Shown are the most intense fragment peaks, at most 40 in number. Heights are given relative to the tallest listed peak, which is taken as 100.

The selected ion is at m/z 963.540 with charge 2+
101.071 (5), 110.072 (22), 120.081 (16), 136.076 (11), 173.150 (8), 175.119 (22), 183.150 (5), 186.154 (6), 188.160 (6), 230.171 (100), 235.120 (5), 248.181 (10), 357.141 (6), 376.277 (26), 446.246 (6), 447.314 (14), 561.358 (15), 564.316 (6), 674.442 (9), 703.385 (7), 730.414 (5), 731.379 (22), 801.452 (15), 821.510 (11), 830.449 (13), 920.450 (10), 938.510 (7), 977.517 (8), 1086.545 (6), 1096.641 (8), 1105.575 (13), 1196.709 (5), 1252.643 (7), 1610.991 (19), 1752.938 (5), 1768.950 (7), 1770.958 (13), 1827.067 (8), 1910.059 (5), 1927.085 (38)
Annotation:
376.277: y1+ +K[TMT6plex]
447.314: y2+ +A
561.358: y3+ +N
674.442: y4+ +L
821.510: y5+ +F
1096.641: y7+ +FQ
446.246: b2+ +[TMT6plex]-TD
731.379: b4+ +GK[Succinyl]
830.449: b5+ +V
977.517: b6+ +F
1105.575: b7+ +Q
1252.643: b8+ +F
703.385: a4+
101.071: imm. Q
120.081: imm. F
230.171: intact tag
Sequences that fit:
- [TMT6plex]-TDGK[Succinyl]VFQFLNAK[TMT6plex] | 0.90
Modified residues: a TMT 6/10/11-plex tag on the N-terminus, succinylation on K4 and a TMT 6/10/11-plex tag on K12
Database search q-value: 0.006
Protein: Large ribosomal subunit protein eL24 (RPL24, P83731)
Residues: 24-35
Taxon: Homo sapiens
Neutral mass: 1925.065 Da

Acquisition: The sample was sourced from Homo sapiens. Sample details: strain: iPSC line with NKX2-1 GFP and SFTPC tdTomato reporters; material: iPSC-derived alveolar epithelial type 2 cells; genotype: doxycycline-inducible KRAS G12D in AAVS1; extract: whole proteome; tmt mix: doxycycline vs vehicle. The enzyme used for digestion was trypsin. Tandem mass spectra were obtained on Q Exactive HF-X. Fragment m/z values are singly charged equivalents where a charge could be assigned, and as recorded otherwise.